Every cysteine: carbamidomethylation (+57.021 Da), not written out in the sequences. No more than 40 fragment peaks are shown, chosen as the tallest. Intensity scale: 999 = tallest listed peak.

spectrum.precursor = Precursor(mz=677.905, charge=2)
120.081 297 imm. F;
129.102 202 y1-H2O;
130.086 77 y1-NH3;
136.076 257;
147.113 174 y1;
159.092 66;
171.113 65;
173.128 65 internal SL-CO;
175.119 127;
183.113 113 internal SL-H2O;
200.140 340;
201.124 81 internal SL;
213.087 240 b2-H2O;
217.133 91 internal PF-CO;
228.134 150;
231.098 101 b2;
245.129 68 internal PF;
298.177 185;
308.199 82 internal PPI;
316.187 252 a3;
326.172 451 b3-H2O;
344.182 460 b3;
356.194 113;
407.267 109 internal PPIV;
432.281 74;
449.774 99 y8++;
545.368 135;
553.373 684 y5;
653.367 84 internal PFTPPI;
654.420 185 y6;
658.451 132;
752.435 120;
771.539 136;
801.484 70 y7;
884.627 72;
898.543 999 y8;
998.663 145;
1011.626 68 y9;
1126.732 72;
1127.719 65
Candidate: [+42.0106]-TSLLPFTPPIVK [firm, 99%]
Mods: acetylation on the N-terminus | Measured neutral mass: 1353.795 Da | Order not fixed by the main ion series: T1-S2, P8-V11

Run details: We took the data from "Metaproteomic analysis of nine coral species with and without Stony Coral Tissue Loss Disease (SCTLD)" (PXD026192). Metaproteomic survey of the coral holobiont in nine reef-building coral species sampled as apparently healthy colonies or colonies with Stony Coral Tissue Loss Disease (SCTLD), to find molecular traits of disease progression shared across species. The runs here cover six species. The sample: organism: Colpophyllia natans; material: coral nubbin (tissue with skeleton). Protein digestion was performed with trypsin. Tandem mass spectra were obtained on Orbitrap Fusion Lumos.